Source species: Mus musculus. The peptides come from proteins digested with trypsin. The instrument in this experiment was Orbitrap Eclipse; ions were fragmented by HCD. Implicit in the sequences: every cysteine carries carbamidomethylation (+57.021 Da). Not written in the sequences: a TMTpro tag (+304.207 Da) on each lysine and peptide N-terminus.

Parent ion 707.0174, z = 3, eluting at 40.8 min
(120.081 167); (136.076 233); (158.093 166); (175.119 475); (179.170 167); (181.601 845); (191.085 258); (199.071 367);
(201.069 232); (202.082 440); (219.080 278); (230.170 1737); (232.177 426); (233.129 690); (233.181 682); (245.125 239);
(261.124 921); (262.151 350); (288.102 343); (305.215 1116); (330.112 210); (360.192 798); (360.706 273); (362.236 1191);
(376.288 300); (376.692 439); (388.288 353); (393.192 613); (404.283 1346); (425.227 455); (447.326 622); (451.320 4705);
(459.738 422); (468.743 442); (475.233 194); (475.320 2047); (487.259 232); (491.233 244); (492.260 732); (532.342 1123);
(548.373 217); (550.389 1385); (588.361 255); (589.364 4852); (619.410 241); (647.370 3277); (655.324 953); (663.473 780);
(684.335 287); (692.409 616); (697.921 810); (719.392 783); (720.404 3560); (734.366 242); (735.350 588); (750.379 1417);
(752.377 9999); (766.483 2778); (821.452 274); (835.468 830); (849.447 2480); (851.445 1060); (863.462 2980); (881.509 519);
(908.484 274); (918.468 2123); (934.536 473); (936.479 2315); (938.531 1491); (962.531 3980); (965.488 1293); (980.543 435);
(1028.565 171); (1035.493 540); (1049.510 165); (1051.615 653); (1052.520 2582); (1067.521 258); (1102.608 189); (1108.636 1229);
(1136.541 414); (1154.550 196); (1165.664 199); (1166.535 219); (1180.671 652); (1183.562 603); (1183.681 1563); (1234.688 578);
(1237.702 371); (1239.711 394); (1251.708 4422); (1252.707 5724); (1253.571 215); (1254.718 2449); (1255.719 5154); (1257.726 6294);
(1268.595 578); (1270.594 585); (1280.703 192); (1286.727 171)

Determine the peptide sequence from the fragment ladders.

The precursor is at m/z 707.0174, its charge is 3+, and its neutral mass is 2118.030 Da.

y fragments, read from the C-terminus, starting with one water and one proton (19.018):
y1 175.119: +156.101 = R
y2 262.151: +87.032 = S
y3 393.192: +131.041 = M
y4 492.260: +99.068 = V
y5 655.324: +163.064 = Y
y6 752.377: +97.053 = P
y7 851.445: +99.068 = V
y8 965.488: +114.043 = N
y9 1052.520: +87.032 = S
y10 1183.562: +131.042 = M
y11 1270.594: +87.032 = S
Whole peptide (MH+) minus the last y ion: 848.44 = a gap of unknown composition

b series, N-terminal end first, starting from the mass of a proton (1.007):
b1 404.283: +403.276 = V with the terminal +304.21
b2 475.320: +71.037 = A
b3 532.342: +57.022 = G
b4 589.364: +57.022 = G
b5 720.404: +131.040 = M
b6 849.447: +129.043 = E
b7 936.479: +87.032 = S
b8 1067.521: +131.042 = M
b9 1154.550: +87.029 = S
b10 1268.595: +114.045 = N

Peptide match VAGGMESMSNVPYVMSR; calc. mass 2118.023 Da.

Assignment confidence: high, 99%
Assignments: 136.08 = Y immonium, 158.09 = y1-NH3, 175.12 = y1, 245.13 = y2-NH3, 262.15 = y2, 305.22 = cleaved tag, 360.19 = int(VPY), 376.29 = a1, 376.69 = y6++, 393.19 = y3, 404.28 = b1, 447.33 = a2, 475.23 = y4-NH3, 475.32 = b2, 491.23 = int(PYVM), 492.26 = y4, 532.34 = b3, 589.36 = b4, 655.32 = y5, 692.41 = a5, 720.40 = b5, 734.37 = y6-H2O, 735.35 = y6-NH3, 752.38 = y6, 821.45 = a6, 849.45 = b6, 851.45 = y7, 908.48 = a7, 918.47 = b7-H2O, 936.48 = b7, 965.49 = y8, 1035.49 = y9-NH3, 1049.51 = b8-H2O, 1052.52 = y9, 1067.52 = b8, 1136.54 = b9-H2O, 1154.55 = b9, 1166.54 = y10-NH3, 1183.56 = y10, 1253.57 = y11-NH3, 1268.60 = b10, 1270.59 = y11